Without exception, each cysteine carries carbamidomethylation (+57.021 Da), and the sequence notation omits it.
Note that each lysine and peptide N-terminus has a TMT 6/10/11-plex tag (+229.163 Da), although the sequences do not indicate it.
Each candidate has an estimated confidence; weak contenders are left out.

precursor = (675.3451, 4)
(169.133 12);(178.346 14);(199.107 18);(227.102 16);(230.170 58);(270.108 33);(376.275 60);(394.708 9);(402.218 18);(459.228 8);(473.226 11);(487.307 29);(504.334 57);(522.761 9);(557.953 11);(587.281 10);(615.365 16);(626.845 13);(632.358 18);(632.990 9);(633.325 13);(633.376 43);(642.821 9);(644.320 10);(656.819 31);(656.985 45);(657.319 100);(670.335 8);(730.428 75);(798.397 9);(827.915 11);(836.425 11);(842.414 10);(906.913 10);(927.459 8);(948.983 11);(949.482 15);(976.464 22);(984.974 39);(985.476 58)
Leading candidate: GDREEEVERPVSSPGDPEQK
Chance of being right: 90%
Could also be: none found
Elemental formula: C107[13C]8H186N30[15N]2O42 | Monoisotopic mass: 2697.3611 Da | Matched intensity: 80% | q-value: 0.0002 | Precursor neutral mass: 2697.351 Da
Annotation:
| m/z | ion |
|---|---|
| 376.275 | y1 |
| 504.334 | y2 |
| 633.376 | y3 |
| 730.428 | y4 |
| 402.218 | b2 |
| 473.226 | b6²⁺ |
| 522.761 | b7²⁺ |
| 587.281 | b8²⁺ |
| 927.459 | b15²⁺ |
| 984.974 | b16²⁺ |
| 656.985 | b16³⁺ |
| 487.307 | y2-NH3 |
| 615.365 | y3-H2O |
| 670.335 | b4-NH3 |
| 798.397 | b5-H2O |
| 656.819 | b9-NH3²⁺ |
| 976.464 | b16-NH3²⁺ |
| 199.107 | int(PE-CO) |
| 227.102 | int(PE) |
| 270.108 | int(PGD) |
| 230.170 | whole tag |
| 657.319 | b16³⁺ iso1 |
| 985.476 | b16²⁺ iso1 |

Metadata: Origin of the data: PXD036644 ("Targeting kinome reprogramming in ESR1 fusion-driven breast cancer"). The study covers Homo sapiens and Mus musculus. Experimental condition: material: patient-derived xenograft tumor; clinical group: ER-positive breast cancer; fraction: 04. The peptides result from digestion with trypsin. Mass spectrometer LTQ Orbitrap, fragmentation HCD.